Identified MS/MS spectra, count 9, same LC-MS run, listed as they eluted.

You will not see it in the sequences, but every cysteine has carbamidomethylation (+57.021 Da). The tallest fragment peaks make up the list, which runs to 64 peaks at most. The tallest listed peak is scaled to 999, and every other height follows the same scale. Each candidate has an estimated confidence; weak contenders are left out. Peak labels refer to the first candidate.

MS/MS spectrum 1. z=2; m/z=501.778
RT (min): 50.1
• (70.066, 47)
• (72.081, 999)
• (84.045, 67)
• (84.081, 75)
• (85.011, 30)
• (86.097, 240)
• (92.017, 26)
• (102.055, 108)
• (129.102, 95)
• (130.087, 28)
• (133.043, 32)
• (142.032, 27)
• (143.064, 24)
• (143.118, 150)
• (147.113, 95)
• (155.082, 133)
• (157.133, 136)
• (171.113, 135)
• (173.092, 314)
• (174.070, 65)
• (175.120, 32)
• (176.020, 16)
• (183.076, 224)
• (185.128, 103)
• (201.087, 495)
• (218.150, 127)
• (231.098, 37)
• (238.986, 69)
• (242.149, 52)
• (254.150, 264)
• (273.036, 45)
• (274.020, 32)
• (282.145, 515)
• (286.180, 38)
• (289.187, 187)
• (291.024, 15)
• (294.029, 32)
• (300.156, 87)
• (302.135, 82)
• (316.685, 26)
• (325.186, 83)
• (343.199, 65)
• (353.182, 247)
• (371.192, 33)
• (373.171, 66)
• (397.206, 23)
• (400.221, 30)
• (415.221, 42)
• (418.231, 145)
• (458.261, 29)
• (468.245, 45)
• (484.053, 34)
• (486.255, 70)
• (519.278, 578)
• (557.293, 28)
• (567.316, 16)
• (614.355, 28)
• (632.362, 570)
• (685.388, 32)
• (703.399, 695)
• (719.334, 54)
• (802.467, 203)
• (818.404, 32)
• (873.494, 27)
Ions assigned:
| m/z | ion |
|---|---|
| 147.113 | y1+ |
| 218.150 | y2+ |
| 289.187 | y3+ |
| 418.231 | y4+ |
| 519.278 | y5+ |
| 632.362 | y6+ |
| 316.685 | y6++ |
| 703.399 | y7+ |
| 802.467 | y8+ |
| 201.087 | b2+ |
| 300.156 | b3+ |
| 371.192 | b4+ |
| 129.102 | y1-H2O+ |
| 130.087 | y1-NH3+ |
| 400.221 | y4-H2O+ |
| 614.355 | y6-H2O+ |
| 685.388 | y7-H2O+ |
| 343.199 | y7-H2O++ |
| 183.076 | b2-H2O+ |
| 282.145 | b3-H2O+ |
| 353.182 | b4-H2O+ |
| 567.316 | b6-H2O+ |
| 102.055 | a1+ |
| 173.092 | a2+ |
| 143.118 | internal AV-CO |
| 157.133 | internal AL-CO |
| 171.113 | internal AV |
| 185.128 | internal AL |
| 231.098 | internal TE |
| 242.149 | internal AVA |
| 302.135 | internal TEA |
| 373.171 | internal TEAA |
| 415.221 | internal ALTE |
| 72.081 | imm V |
| 84.045 | imm E-H2O |
| 84.081 | imm K-NH3 |
| 86.097 | imm L/I |
Top candidate: EAVALTEAAK [0.99]
Modifications: none
Intensity explained: 84%
Cleavages seen: 8 of 9
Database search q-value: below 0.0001
Taxon: Pseudomonas aeruginosa

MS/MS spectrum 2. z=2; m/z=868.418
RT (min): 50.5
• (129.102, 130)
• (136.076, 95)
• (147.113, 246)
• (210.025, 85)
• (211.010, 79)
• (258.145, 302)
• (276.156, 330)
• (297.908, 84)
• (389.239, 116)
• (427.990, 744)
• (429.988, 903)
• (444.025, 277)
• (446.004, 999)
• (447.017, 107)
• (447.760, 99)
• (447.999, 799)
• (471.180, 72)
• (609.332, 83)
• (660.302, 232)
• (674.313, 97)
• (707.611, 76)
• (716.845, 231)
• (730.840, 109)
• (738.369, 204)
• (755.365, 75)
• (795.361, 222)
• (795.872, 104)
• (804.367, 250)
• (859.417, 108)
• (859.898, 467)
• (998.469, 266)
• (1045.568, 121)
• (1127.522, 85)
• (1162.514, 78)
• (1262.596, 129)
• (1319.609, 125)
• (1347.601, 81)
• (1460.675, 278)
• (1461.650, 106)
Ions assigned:
| m/z | ion |
|---|---|
| 147.113 | y1+ |
| 276.156 | y2+ |
| 389.239 | y3+ |
| 609.332 | y5+ |
| 738.369 | y6+ |
| 471.180 | b4+ |
| 998.469 | b8+ |
| 1127.522 | b9+ |
| 1347.601 | b11+ |
| 1460.675 | b12+ |
| 730.840 | b12++ |
| 795.361 | b13++ |
| 129.102 | y1-H2O+ |
| 258.145 | y2-H2O+ |
| 859.417 | parent-H2O++ |
| 859.898 | parent-NH3++ |
| 136.076 | imm Y |
Top candidate: [Acetyl]-ANNEQKRDEGYIEK [0.90]
Modifications: acetylation on the N-terminus
Intensity explained: 36%
Cleavages seen: 6 of 13
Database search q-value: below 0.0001
Taxon: Pseudomonas aeruginosa

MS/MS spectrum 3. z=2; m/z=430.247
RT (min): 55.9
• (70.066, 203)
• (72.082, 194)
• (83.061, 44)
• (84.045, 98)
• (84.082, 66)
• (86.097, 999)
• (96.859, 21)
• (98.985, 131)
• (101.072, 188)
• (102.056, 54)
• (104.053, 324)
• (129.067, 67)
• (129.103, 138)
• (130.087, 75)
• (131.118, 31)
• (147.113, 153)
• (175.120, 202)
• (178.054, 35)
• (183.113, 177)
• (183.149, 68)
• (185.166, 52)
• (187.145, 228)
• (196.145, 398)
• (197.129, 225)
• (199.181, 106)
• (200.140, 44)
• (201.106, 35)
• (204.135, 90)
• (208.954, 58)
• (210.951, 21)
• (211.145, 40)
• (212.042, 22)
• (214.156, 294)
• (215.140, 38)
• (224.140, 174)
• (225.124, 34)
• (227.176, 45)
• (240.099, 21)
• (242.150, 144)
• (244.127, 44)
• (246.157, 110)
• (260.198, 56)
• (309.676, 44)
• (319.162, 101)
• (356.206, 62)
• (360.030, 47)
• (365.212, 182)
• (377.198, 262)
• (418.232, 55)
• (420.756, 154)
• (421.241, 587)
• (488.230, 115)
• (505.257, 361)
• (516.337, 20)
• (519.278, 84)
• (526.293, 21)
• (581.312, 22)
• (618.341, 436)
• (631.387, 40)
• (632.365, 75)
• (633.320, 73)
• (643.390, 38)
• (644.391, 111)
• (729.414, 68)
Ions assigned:
| m/z | ion |
|---|---|
| 175.120 | y1+ |
| 246.157 | y2+ |
| 377.198 | y3+ |
| 505.257 | y4+ |
| 618.341 | y5+ |
| 309.676 | y5++ |
| 242.150 | b2+ |
| 488.230 | y4-NH3+ |
| 224.140 | b2-H2O+ |
| 225.124 | b2-NH3+ |
| 101.072 | a1+ |
| 214.156 | a2+ |
| 421.241 | parent-H2O++ |
| 199.181 | internal II-CO |
| 227.176 | internal II |
| 84.045 | imm Q-NH3 |
| 86.097 | imm L/I |
| 104.053 | imm M |
Top candidate: QIIQMAR [0.98]
Modifications: none
Intensity explained: 53%
Cleavages seen: 5 of 6
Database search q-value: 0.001
Taxon: Pseudomonas aeruginosa

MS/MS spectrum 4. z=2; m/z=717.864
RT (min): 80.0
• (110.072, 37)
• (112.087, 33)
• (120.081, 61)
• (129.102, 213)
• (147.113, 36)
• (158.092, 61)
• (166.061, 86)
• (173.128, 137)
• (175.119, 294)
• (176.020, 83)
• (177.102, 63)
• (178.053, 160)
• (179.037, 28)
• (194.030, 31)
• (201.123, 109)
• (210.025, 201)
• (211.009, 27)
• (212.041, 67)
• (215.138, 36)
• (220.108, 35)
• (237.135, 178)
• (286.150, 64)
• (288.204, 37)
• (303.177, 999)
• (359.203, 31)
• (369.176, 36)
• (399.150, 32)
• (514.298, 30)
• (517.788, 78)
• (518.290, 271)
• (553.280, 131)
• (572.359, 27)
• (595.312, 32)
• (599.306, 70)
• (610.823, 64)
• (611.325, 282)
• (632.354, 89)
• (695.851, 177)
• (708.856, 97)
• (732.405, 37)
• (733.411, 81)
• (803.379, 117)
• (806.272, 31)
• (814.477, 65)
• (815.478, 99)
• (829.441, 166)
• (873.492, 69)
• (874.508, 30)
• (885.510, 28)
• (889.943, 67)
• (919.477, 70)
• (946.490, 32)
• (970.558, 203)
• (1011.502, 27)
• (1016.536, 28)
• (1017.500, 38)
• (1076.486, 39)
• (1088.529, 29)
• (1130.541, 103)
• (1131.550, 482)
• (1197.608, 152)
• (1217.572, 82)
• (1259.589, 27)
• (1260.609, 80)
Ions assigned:
| m/z | ion |
|---|---|
| 175.119 | y1+ |
| 632.354 | y5+ |
| 553.280 | y9++ |
| 201.123 | b2+ |
| 803.379 | b7+ |
| 1076.486 | b9+ |
| 1260.609 | b11+ |
| 158.092 | y1-NH3+ |
| 1017.500 | y8-NH3+ |
| 1088.529 | y9-NH3+ |
| 1217.572 | y10-NH3+ |
| 173.128 | a2+ |
| 708.856 | parent-H2O++ |
| 112.087 | imm R-NH3 |
Top candidate: TVEAMRDICIAR [0.90]
Modifications: only the fixed ones
Intensity explained: 20%
Cleavages seen: 5 of 11
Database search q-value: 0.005
Taxon: Pseudomonas aeruginosa

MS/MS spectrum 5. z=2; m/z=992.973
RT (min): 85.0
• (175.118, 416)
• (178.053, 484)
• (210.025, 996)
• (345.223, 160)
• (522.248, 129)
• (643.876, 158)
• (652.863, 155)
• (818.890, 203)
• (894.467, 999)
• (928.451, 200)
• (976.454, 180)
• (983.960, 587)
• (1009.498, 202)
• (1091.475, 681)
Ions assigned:
| m/z | ion |
|---|---|
| 175.118 | y1+ |
| 345.223 | y3+ |
| 894.467 | y8+ |
| 1009.498 | y9+ |
| 928.451 | y16++ |
| 976.454 | b8+ |
| 1091.475 | b9+ |
| 983.960 | parent-H2O++ |
Top candidate: ENQAYRVDDGVTYEGLR [0.90]
Modifications: none
Intensity explained: 62%
Cleavages seen: 5 of 16
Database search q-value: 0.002
Taxon: Pseudomonas aeruginosa

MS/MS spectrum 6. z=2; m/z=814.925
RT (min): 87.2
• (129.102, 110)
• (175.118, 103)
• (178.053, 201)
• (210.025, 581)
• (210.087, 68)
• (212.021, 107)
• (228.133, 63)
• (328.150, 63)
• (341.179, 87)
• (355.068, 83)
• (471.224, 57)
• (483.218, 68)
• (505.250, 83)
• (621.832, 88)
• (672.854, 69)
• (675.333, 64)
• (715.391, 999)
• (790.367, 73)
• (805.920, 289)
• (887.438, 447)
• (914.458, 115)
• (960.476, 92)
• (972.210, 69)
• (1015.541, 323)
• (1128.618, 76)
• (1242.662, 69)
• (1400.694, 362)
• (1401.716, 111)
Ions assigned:
| m/z | ion |
|---|---|
| 175.118 | y1+ |
| 505.250 | y4+ |
| 715.391 | y6+ |
| 887.438 | y8+ |
| 1015.541 | y9+ |
| 1128.618 | y10+ |
| 1242.662 | y11+ |
| 621.832 | y11++ |
| 914.458 | b9+ |
| 483.218 | b5-H2O+ |
| 805.920 | parent-H2O++ |
| 228.133 | internal IN |
Top candidate: ESGINLKGDPLAMQR [0.99]
Modifications: none
Intensity explained: 55%
Cleavages seen: 7 of 14
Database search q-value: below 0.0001
Taxon: Pseudomonas aeruginosa

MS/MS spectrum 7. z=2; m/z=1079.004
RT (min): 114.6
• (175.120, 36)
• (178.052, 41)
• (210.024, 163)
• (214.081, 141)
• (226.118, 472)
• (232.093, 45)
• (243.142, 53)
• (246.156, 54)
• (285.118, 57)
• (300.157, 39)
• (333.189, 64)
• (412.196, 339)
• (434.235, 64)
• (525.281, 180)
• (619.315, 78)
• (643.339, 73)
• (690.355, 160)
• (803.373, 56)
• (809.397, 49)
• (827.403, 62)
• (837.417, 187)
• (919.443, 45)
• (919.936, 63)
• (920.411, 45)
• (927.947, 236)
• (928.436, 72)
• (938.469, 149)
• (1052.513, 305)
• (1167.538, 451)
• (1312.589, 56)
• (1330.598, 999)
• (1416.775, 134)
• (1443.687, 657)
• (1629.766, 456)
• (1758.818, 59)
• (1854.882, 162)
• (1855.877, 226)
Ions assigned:
| m/z | ion |
|---|---|
| 175.120 | y1+ |
| 246.156 | y2+ |
| 333.189 | y3+ |
| 434.235 | y4+ |
| 619.315 | y6+ |
| 690.355 | y7+ |
| 837.417 | y8+ |
| 938.469 | y9+ |
| 1052.513 | y10+ |
| 1167.538 | y11+ |
| 1330.598 | y12+ |
| 1443.687 | y13+ |
| 1629.766 | y14+ |
| 1854.882 | y16+ |
| 927.947 | y16++ |
| 232.093 | b3+ |
| 827.403 | b8+ |
| 1312.589 | y12-H2O+ |
| 214.081 | b3-H2O+ |
| 285.118 | b4-H2O+ |
| 809.397 | b8-H2O+ |
| 226.118 | internal PQ |
| 412.196 | internal PQW |
| 525.281 | internal PQWL |
| 803.373 | internal PQWLYD |
| 1855.877 | y16+ M+1 |
Top candidate: SGSAPQWLYDNTFANATSAR [0.99]
Modifications: none
Intensity explained: 88%
Cleavages seen: 15 of 19
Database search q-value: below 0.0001
Taxon: Pseudomonas aeruginosa

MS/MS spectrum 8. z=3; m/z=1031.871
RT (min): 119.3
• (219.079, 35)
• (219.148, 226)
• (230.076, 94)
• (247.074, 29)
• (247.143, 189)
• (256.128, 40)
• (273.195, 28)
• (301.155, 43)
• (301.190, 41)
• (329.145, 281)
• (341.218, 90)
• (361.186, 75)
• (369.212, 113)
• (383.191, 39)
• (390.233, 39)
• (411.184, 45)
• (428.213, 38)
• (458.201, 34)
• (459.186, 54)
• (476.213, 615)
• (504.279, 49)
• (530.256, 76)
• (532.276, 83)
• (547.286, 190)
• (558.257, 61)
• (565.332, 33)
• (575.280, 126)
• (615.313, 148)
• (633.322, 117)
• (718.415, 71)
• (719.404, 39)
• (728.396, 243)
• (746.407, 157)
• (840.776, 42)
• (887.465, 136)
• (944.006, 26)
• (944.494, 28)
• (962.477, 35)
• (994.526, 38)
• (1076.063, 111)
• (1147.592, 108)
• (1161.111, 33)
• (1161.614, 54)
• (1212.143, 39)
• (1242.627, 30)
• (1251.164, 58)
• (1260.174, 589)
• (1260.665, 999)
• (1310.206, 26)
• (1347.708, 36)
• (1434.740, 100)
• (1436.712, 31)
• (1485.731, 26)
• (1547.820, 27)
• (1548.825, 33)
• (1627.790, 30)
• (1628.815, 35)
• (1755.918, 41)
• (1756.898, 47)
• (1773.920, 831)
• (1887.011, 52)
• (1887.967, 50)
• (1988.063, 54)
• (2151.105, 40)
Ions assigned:
| m/z | ion |
|---|---|
| 390.233 | y4+ |
| 962.477 | y9+ |
| 1147.592 | y11+ |
| 1260.665 | y12+ |
| 1347.708 | y13+ |
| 1434.740 | y14+ |
| 1547.820 | y15+ |
| 1773.920 | y17+ |
| 887.465 | y17++ |
| 1887.011 | y18+ |
| 944.006 | y18++ |
| 1988.063 | y19+ |
| 994.526 | y19++ |
| 2151.105 | y20+ |
| 1076.063 | y20++ |
| 1161.111 | y22++ |
| 1260.174 | y24++ |
| 247.143 | b2+ |
| 361.186 | b3+ |
| 476.213 | b4+ |
| 575.280 | b5+ |
| 1755.918 | y17-H2O+ |
| 1756.898 | y17-NH3+ |
| 1251.164 | y24-H2O++ |
| 458.201 | b4-H2O+ |
| 459.186 | b4-NH3+ |
| 558.257 | b5-NH3+ |
| 219.148 | a2+ |
| 547.286 | a5+ |
| 230.076 | internal ND |
| 256.128 | internal PTG |
| 329.145 | internal VND |
| 369.212 | internal PTGI |
| 428.213 | internal VNDV |
| 532.276 | internal PTGIY |
| 633.322 | internal PTGIYT |
| 1161.614 | y22++ M+1 |
| 1548.825 | y15+ M+1 |
Top candidate: FVNDVPTGIYTIPEISSIGKNESELTAAK [0.99]
Modifications: none
Intensity explained: 79%
Cleavages seen: 16 of 28
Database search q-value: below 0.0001
Taxon: Pseudomonas aeruginosa

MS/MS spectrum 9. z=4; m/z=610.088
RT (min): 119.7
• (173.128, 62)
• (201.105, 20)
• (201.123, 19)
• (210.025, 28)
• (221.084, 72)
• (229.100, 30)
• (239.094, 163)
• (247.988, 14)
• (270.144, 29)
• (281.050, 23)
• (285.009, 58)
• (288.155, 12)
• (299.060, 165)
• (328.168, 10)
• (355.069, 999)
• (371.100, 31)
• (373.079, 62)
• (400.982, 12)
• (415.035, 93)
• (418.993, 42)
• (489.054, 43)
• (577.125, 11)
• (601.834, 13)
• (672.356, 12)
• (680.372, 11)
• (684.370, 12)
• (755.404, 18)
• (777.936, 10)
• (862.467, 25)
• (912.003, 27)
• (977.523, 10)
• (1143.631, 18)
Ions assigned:
| m/z | ion |
|---|---|
| 672.356 | y6+ |
| 1143.631 | y10+ |
| 755.404 | y14++ |
| 862.467 | y16++ |
| 912.003 | y17++ |
| 977.523 | y18++ |
| 684.370 | y19+++ |
| 201.123 | b2+ |
| 288.155 | b3+ |
| 328.168 | y6-NH3++ |
| 270.144 | b3-H2O+ |
| 173.128 | a2+ |
Top candidate: SLSVPMVTLGTAHPVKFPEAVEK [0.90]
Modifications: none
Intensity explained: 12%
Cleavages seen: 9 of 22
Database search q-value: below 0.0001
Taxon: Pseudomonas aeruginosa

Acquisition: Taxon: Pseudomonas aeruginosa PAO1. Sample conditions: strain: PAO1; material: cell lysate; medium: iron-starvation medium. Enzymatic digestion was performed using trypsin. Note that the instrument was Q Exactive.